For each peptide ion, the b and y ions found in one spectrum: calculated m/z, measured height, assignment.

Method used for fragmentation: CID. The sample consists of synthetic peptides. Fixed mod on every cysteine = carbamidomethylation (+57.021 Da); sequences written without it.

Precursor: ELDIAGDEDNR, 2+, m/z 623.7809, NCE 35
243.134 20 b2
289.162 50 y2
358.161 100 b3
404.189 60 y3
445.204 40 y8^2
471.245 100 b4
502.718 40 y9^2
533.231 110 y4
542.282 260 b5
559.260 20 y10^2
599.304 30 b6
648.258 120 y5
705.280 999 y6
714.330 30 b7
776.317 929 y7
843.373 20 b8
889.401 100 y8
958.400 50 b9
1004.428 150 y9

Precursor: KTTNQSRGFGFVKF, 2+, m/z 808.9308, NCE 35
294.181 60 y2
393.250 30 y3
445.241 10 b4
539.275 20 b10^2
540.318 20 y4
573.299 10 b5
597.340 40 y5
612.810 60 b11^2
660.331 10 b6
662.344 480 b12^2
694.359 130 y12^2
726.391 999 b13^2
744.883 240 y13^2
801.429 200 y7
816.432 40 b7
873.454 20 b8
957.531 10 y8
1020.522 60 b9
1044.562 40 y9
1077.544 40 b10
1172.621 20 y10
1224.612 100 b11
1286.664 20 y11
1323.680 180 b12
1387.712 20 y12
1488.759 10 y13

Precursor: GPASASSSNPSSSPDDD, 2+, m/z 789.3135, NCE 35
313.151 20 b4
364.099 10 y3
384.188 30 b5
461.151 519 y4
471.220 40 b6
548.183 579 y5
558.252 20 b7
635.216 100 y6
645.284 70 b8
722.247 80 y7
759.327 579 b9
819.300 999 y8
856.380 20 b10
933.343 150 y9
943.412 150 b11
1020.375 60 y10
1030.444 529 b12
1107.407 80 y11
1117.476 549 b13
1194.439 80 y12
1265.476 50 y13
1329.555 20 b15
1352.508 40 y14

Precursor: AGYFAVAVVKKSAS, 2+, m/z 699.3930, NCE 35
264.119 20 y3
292.129 120 b3
392.214 230 y4
395.245 20 y8^2
439.198 150 b4
444.779 30 y9^2
480.298 60 y10^2
503.790 20 b10^2
510.235 420 b5
520.309 370 y5
553.832 250 y11^2
567.837 20 b11^2
609.303 360 b6
611.353 240 b12^2
619.377 500 y6
635.364 210 y12^2
646.872 410 b13^2
663.874 120 y13^2
680.340 300 b7
718.446 410 y7
779.409 340 b8
789.483 999 y8
878.477 190 b9
888.551 509 y9
959.588 300 y10
1006.572 30 b10
1106.657 60 y11
1134.667 180 b11
1221.699 20 b12